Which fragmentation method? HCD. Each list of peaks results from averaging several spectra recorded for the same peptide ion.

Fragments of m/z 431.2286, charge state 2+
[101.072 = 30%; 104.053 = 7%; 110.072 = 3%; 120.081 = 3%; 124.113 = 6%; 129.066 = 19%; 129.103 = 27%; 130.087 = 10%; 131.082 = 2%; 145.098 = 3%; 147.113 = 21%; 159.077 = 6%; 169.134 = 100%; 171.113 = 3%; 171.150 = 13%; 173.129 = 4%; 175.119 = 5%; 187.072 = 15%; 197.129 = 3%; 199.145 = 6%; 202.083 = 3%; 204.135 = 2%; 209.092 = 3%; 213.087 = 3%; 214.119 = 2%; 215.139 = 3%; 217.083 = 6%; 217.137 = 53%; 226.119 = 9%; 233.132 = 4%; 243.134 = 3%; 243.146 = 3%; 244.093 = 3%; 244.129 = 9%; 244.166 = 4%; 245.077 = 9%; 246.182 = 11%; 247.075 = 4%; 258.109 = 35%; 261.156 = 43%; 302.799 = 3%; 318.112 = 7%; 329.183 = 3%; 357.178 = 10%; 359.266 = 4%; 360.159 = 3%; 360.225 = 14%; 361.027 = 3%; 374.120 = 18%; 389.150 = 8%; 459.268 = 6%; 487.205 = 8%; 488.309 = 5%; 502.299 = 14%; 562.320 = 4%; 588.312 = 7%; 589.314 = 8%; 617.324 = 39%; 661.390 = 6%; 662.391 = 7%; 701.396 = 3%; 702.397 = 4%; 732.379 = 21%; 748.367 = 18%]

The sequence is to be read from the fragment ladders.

Precursor m/z 431.2286, charge 2+, neutral mass 860.443 Da.

Beginning at water plus a proton (19.018), read the y ions from the C-terminus:
y1 147.113: +128.095 = K
y2 261.156: +114.043 = N
y3 360.225: +99.069 = V
y5 502.299: +142.074 = a gap consistent with A + A
y6 617.324: +115.025 = D
y7 748.367: +131.043 = M
Delta mass, final y ion to intact peptide (MH+): 113.08 = L/I

From these steps alone: LMD(142.074 Da)VNK. L is written for L/I.

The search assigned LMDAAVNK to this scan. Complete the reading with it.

142.074 = AA (calculated 142.074)
The whole peptide comes to 860.443 Da, against 860.443 measured.

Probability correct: 0.99
Marked peaks:
imm. M: 104.053
y1-H2O+: 129.103
y1-NH3+: 130.087
y1+: 147.113
a2+: 217.137
y2-H2O+: 243.146
y2-NH3+: 244.129
int. DAA: 258.109
y2+: 261.156
int. MDA: 318.112
int. DAAV: 357.178
b3+: 360.159
y3+: 360.225
int. MDAA: 389.150
y5+: 502.299
y6+: 617.324
y7+: 748.367